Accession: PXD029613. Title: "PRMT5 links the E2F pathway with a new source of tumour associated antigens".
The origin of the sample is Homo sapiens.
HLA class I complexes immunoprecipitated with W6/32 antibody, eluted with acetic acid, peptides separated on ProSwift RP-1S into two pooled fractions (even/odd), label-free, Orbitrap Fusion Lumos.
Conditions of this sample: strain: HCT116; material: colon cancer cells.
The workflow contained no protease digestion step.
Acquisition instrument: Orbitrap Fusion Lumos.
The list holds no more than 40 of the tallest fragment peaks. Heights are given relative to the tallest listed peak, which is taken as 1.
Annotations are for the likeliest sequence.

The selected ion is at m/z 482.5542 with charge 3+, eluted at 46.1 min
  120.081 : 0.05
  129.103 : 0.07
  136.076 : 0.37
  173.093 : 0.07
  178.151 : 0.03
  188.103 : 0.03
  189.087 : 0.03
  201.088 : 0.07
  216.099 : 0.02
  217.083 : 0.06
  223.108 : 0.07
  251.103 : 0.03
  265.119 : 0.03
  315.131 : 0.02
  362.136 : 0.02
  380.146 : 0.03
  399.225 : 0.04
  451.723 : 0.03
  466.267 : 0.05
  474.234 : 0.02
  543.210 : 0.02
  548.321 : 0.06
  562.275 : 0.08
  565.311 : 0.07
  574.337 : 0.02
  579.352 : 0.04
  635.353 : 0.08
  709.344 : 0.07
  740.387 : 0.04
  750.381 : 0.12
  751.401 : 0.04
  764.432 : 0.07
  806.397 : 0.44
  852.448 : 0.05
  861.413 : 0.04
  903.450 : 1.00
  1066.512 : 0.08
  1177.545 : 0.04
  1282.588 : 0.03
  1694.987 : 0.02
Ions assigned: y4 (562.28) | y5 (709.34) | y6 (806.40) | y7 (903.45) | y8 (1066.51) | y10 (1282.59) | b2 (251.10) | b3 (380.15) | b4 (543.21) | y9-H2O (1177.55) | b3-H2O (362.14) | a2 (223.11) | internal SE-CO (189.09) | internal SE (217.08) | imm F (120.08) | imm Y (136.08)
Putative peptide: YSEYPPFSHRY (very high, 99%)
Modifications: none
Molecular formula: C69H88N16O19
Monoisotopic mass: 1444.6412 Da
Error: -0.3 ppm
Intensity explained: 68%
Backbone bonds with an ion: 7 of 10
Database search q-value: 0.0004
Protein match: Store-operated calcium entry-associated regulatory factor (SARAF, Q96BY9)
Taxon: Homo sapiens
Precursor neutral mass: 1444.641 Da
Residues whose order the peaks leave open: S8-Y11